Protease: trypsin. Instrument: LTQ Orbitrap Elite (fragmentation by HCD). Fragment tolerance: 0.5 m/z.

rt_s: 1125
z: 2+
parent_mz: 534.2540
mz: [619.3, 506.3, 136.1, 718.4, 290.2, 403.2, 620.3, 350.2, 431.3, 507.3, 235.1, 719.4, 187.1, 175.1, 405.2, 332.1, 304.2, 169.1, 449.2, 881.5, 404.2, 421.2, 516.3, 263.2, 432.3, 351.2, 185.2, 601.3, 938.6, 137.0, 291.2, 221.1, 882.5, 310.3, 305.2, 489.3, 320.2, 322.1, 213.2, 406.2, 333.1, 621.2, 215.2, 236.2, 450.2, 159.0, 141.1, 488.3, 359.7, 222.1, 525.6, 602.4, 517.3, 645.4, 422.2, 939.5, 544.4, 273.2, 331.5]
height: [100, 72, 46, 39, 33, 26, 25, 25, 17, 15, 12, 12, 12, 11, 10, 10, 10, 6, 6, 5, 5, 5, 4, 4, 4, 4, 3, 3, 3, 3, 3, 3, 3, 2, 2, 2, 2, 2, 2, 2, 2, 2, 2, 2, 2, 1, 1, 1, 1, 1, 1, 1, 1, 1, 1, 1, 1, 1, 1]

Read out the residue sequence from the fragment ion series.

The neutral mass calculated from the precursor m/z 534.2540 and charge 2+ is 1066.493 Da.

y series (read from the C-terminus; start 19.018, water plus a proton):
y1 175.1: +156.1 = R
y2 290.2: +115.1 = D
y3 405.2: +115.0 = D
y4 506.3: +101.1 = T
y5 619.3: +113.0 = L/I
y6 718.4: +99.1 = V
y7 881.5: +163.1 = Y
y8 938.6: +57.1 = G
From the final y ion to the full peptide (MH+): 128.9 = E

Reading from the N-terminal end, the b series starts at a proton (1.007):
b? 187.1: +186.1 = a gap that may be W, or A + D, or E + G, or S + V (this step gives no order)
b? 350.2: +163.1 = Y
b? 449.2: +99.0 = V

Peptide matched to the spectrum: EGYVITDDR, computed mass 1066.493 Da. Note that the steps do not separate L from I.

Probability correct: 0.99
Marked peaks: [(136.1, "imm Y"), (169.1, "b2-H2O"), (175.1, "y1"), (187.1, "b2"), (290.2, "y2"), (310.3, "y5^2"), (332.1, "b3-H2O"), (350.2, "b3"), (351.2, "b3 M+1"), (405.2, "y3"), (406.2, "y3 M+1"), (421.2, "a4"), (431.3, "b4-H2O"), (432.3, "b4-H2O M+1"), (449.2, "b4"), (450.2, "b4 M+1"), (489.3, "y4-NH3"), (506.3, "y4"), (507.3, "y4 M+1"), (601.3, "y5-H2O"), (619.3, "y5"), (620.3, "y5 M+1"), (718.4, "y6"), (719.4, "y6 M+1"), (881.5, "y7"), (882.5, "y7 M+1"), (938.6, "y8"), (939.5, "y8 M+1")]